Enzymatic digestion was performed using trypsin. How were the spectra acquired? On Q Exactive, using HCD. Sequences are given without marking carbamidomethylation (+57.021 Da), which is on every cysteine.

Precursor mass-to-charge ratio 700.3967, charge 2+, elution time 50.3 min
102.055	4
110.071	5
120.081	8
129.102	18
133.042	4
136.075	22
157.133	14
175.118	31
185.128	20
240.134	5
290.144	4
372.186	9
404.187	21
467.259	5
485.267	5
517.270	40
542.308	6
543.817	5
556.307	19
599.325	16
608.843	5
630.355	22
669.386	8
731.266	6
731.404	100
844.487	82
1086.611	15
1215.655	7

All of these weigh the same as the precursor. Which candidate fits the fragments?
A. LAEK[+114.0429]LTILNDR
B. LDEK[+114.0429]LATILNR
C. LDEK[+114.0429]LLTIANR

Candidate A: LAEK[+114.0429]LTILNDR. The matched b and y ions number 13 for A, 1 for B and 1 for C.

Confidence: confident, 99%
Marked peaks: 102.055 -> imm(E), 157.133 -> a2, 175.118 -> y1, 185.128 -> b2, 290.144 -> y2, 372.186 -> int. EK[+114.0429], 404.187 -> y3, 467.259 -> int. EK[+114.0429]L-H2O, 485.267 -> int. EK[+114.0429]L, 517.270 -> y4, 543.817 -> y8²⁺, 556.307 -> b4, 599.325 -> y9-H2O²⁺, 630.355 -> y5, 669.386 -> b5, 731.404 -> y6, 844.487 -> y7, 1086.611 -> y8, 1215.655 -> y9